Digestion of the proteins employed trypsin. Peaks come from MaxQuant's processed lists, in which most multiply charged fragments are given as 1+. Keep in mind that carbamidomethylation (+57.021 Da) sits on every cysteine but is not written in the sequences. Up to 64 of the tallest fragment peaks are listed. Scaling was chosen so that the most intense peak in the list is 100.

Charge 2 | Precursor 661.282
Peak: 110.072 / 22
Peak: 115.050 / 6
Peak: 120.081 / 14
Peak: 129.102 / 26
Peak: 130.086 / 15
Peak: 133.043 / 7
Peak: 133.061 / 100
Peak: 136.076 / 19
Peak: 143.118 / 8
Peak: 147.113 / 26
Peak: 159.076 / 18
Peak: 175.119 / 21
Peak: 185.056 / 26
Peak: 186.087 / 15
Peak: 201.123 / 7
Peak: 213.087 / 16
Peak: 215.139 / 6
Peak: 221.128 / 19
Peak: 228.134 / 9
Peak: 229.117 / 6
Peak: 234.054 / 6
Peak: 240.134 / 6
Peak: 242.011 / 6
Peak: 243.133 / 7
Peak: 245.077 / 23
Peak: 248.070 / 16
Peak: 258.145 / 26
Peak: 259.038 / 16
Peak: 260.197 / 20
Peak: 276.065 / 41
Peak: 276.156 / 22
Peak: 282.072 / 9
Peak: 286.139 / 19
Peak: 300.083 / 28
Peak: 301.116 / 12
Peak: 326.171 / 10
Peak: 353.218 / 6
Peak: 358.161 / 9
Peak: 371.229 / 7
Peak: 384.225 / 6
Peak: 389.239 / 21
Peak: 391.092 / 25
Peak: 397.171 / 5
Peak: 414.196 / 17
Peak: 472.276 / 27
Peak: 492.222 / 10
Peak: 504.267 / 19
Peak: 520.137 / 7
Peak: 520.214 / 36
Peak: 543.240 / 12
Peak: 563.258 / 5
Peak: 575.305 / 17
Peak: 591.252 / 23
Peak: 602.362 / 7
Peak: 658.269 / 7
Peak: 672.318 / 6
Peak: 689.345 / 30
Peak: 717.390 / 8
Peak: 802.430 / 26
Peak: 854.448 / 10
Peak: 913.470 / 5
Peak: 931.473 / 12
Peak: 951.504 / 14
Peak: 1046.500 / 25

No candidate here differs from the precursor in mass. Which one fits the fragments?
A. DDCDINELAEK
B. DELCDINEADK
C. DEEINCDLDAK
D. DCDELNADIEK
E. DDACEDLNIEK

DCDELNADIEK, option D. How many b and y ions does each candidate match? 4 for A, 4 for B, 2 for C, 12 for D and 3 for E.

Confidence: 0.99
Ions assigned: 276.065 b2 | 689.345 y6 | 129.102 y1-H2O | 147.113 y1 | 802.430 y7 | 258.145 y2-H2O | 1046.500 y9 | 391.092 b3 | 276.156 y2 | 389.239 y3 | 504.267 y4 | 414.196 internal LNAD | 575.305 y5 | 248.070 a2 | 130.086 y1-NH3 | 301.116 internal NAD | 931.473 y8 | 358.161 internal DEL | 520.137 b4 | 133.043 imm. C(cam) | 371.229 y3-H2O | 672.318 y6-NH3 | 913.470 y8-H2O